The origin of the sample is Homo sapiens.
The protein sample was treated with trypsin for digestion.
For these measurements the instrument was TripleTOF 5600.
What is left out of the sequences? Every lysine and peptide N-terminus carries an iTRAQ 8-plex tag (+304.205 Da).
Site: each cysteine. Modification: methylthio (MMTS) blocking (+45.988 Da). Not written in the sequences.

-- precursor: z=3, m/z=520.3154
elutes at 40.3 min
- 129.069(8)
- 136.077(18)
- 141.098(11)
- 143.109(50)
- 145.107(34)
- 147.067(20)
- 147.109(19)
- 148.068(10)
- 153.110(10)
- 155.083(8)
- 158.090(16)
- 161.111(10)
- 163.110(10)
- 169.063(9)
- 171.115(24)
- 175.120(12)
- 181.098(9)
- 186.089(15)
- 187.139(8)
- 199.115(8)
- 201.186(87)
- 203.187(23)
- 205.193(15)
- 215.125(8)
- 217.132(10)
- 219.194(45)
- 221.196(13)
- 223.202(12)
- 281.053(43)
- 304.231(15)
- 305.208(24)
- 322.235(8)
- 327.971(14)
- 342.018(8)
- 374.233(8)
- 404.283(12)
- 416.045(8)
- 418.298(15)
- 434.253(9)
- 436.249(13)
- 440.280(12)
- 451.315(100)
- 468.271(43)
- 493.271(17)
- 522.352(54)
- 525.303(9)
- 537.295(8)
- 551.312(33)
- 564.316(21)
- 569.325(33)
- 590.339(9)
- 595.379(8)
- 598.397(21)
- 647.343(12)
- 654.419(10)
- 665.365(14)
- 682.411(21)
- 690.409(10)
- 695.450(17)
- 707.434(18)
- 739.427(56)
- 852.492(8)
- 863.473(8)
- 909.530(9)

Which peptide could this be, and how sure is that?
YTIGLGQAK (99%)

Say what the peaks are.
136.077 → imm. Y
305.208 → whole tag
440.280 → a1
451.315 → y1
468.271 → b1
522.352 → y2
551.312 → b2-18
569.325 → b2
654.419 → a3
682.411 → b3
690.409 → y4-17
707.434 → y4
739.427 → b4
909.530 → b6

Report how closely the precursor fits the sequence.
Taking 520.3186 as the calculated m/z, the error equals -6.2 ppm.

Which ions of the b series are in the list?
b1, b2, b3, b4 and b6.

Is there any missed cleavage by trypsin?
No site was missed.